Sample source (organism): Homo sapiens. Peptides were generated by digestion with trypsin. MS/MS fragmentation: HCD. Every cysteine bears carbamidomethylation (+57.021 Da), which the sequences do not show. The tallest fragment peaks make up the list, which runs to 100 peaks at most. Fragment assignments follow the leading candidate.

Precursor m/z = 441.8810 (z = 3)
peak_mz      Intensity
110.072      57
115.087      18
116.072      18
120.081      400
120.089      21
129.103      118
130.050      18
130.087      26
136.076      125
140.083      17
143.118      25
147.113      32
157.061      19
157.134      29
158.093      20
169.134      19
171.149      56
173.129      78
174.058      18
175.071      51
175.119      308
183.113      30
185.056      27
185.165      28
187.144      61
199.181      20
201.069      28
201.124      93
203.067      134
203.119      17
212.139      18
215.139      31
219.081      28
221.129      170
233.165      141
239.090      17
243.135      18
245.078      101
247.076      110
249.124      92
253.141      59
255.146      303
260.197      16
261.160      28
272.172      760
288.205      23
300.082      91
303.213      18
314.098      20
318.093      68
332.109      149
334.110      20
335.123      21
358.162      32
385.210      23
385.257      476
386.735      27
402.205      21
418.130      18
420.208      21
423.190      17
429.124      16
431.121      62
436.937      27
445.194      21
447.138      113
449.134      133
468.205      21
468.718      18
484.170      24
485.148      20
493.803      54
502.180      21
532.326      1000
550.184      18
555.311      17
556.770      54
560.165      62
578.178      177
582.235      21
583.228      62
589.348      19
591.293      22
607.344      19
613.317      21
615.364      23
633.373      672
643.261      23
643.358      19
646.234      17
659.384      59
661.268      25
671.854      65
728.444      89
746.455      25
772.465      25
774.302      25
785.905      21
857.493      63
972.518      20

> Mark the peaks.
175.12 y(1)
272.17 y(2)
385.26 y(3)
532.33 y(4)
633.37 y(5)
746.46 y(6)
247.08 b(2)
334.11 b(3)
449.13 b(4)
578.18 b(5)
158.09 y(1)-NH3
255.15 y(2)-NH3
615.36 y(5)-H2O
728.44 y(6)-H2O
857.49 y(7)-H2O
972.52 y(8)-H2O
431.12 b(4)-H2O
560.17 b(5)-H2O
774.30 b(7)-H2O
219.08 a(2)
550.18 a(5)
175.07 DS-CO internal
185.06 DS-H2O internal
187.14 LT-CO internal
203.07 DS internal
215.14 LT internal
221.13 TF-CO internal
233.17 FI-CO internal
243.14 EL internal
245.08 N(deam)E internal
249.12 TF internal
261.16 FI internal
300.08 DSN(deam)-H2O internal
314.10 SN(deam)E-H2O internal
318.09 DSN(deam) internal
332.11 SN(deam)E internal
358.16 N(deam)EL internal
445.19 SN(deam)EL internal
447.14 DSN(deam)E internal
120.08 immonium F

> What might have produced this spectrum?
#1 MDSN(deam)ELTFIPR (prob. 99%)